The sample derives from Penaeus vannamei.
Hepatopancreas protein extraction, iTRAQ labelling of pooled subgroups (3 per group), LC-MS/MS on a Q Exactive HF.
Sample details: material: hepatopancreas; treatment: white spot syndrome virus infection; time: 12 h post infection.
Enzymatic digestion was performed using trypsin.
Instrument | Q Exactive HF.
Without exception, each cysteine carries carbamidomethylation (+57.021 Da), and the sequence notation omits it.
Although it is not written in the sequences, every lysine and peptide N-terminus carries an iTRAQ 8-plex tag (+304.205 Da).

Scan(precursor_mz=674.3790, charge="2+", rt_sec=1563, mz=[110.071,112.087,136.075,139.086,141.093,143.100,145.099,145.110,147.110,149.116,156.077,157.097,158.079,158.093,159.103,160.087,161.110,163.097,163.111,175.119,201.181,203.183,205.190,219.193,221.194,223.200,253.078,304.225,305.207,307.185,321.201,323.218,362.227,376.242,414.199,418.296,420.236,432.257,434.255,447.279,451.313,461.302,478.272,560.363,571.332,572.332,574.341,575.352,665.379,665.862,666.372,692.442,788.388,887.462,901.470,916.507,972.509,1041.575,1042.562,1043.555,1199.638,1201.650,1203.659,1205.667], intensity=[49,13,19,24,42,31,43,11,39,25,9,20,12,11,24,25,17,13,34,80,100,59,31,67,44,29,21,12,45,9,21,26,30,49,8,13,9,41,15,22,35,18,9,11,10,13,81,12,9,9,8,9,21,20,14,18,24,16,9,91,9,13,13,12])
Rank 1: AALGSPDASVR
ID confidence: 99%
PTMs: only the fixed ones; Error: -2.0 ppm; Intensity explained: 16%; Backbone bonds with an ion: 5 of 10; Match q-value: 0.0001; Specificity: one end was not made by the enzyme; Residues the ladder does not order: G4-D7, A8-V10
Fragment matches: 175.119: y1, 432.257: y4, 972.509: y10, 447.279: b2, 788.388: y8, 916.507: b7, 901.470: y9, 112.087: immonium R-NH3, 158.093: y1-NH3, 560.363: b3, 665.379: parent-H2O^2, 665.862: parent-NH3^2